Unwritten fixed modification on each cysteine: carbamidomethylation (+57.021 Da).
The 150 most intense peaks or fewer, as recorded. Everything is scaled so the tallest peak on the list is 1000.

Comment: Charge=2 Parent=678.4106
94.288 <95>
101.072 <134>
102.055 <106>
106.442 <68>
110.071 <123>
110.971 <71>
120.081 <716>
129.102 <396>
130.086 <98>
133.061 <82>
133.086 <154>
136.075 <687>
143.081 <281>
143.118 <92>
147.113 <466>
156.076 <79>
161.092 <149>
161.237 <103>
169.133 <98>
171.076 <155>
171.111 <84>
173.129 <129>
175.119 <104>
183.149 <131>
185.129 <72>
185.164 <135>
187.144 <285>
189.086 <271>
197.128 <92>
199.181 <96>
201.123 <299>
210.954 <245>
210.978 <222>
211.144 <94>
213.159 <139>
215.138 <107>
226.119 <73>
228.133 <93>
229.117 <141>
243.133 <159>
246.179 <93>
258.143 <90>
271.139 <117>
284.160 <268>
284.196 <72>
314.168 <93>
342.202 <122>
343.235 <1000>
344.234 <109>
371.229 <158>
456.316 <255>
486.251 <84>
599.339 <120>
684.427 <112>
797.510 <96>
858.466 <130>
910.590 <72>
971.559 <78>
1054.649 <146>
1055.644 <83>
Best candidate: STISGIILDIPVK, near certain
Chemical formula: C62H110N14O19 | Theoretical neutral mass: 1354.8072 Da | Bonds covered: 9 of 12 | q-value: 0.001 | Precursor neutral mass: 1354.807 Da | Residues whose order the peaks leave open: S1-T2, S4-G5, L8-D9
Ion assignments:
m/z 129.102: y1-H2O
m/z 130.086: y1-NH3
m/z 147.113: y1
m/z 161.092: a2
m/z 171.076: b2-H2O
m/z 189.086: b2
m/z 246.179: y2
m/z 258.143: int ISG
m/z 284.160: b3-H2O
m/z 284.196: int GII
m/z 342.202: int ILD
m/z 343.235: y3
m/z 344.234: y3 M+1
m/z 371.229: int ISGI
m/z 456.316: y4
m/z 684.427: y6
m/z 797.510: y7
m/z 910.590: y8
m/z 1054.649: y10
m/z 1055.644: y10 M+1

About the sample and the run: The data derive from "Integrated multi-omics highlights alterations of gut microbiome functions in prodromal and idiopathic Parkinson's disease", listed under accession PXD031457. Sample conditions: organism: human gut metagenome; material: feces. Digest: trypsin. Mass spectrometer used: Q Exactive HF.